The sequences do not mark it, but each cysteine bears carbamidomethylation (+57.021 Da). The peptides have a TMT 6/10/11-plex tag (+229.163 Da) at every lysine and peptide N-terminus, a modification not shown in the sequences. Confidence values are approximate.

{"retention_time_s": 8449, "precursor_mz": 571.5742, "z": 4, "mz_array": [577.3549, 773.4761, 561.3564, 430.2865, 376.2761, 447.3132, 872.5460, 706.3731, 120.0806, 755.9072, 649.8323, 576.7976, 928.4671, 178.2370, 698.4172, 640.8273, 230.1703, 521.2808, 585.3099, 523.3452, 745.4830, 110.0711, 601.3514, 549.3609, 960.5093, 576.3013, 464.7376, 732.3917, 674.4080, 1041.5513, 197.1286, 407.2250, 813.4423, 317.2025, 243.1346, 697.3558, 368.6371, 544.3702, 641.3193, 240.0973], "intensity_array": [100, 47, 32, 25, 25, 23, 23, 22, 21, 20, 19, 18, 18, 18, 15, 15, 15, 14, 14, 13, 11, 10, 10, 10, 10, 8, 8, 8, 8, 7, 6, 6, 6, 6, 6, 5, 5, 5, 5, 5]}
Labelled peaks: 376.2761 -> y1+ +K; 447.3132 -> y2+ +A; 561.3564 -> y3+ +N; 698.4172 -> y4+ +H; 813.4423 -> y5+ +D; 407.2250 -> y5++; 928.4671 -> y6+ +D; 464.7376 -> y6++; 1041.5513 -> y7+ +L; 521.2808 -> y7++; 585.3099 -> y8++ +Q; 649.8323 -> y9++ +E; 706.3731 -> y10++ +L; 755.9072 -> y11++ +V; 317.2025 -> b1+ +S; 430.2865 -> b2+ +L; 577.3549 -> b3+ +F; 674.4080 -> b4+ +P; 773.4761 -> b5+ +V; 872.5460 -> b6+ +V; 576.3013 -> y8-H2O++; 576.7976 -> y8-NH3++; 640.8273 -> y9-H2O++; 641.3193 -> y9-NH3++; 549.3609 -> a3+; 745.4830 -> a5+; 197.1286 -> PV internal; 243.1346 -> LE internal; 110.0711 -> imm(H); 120.0806 -> imm(F); 230.1703 -> intact tag
Sequence: SLFPVVLEQLDDHNAK
Certainty: almost certain
Modified residues: only the fixed ones
Formula: C98[13C]8H169N23[15N]2O30
Theoretical neutral mass: 2282.2676 Da
Cleavages seen: 15 of 15
Species: Felis catus
Precursor neutral mass: 2282.268 Da

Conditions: The sample was prepared from Felis catus. Recorded for this sample: material: kidney medulla. Digestion protease: trypsin. Analysis was carried out on Orbitrap Fusion Lumos.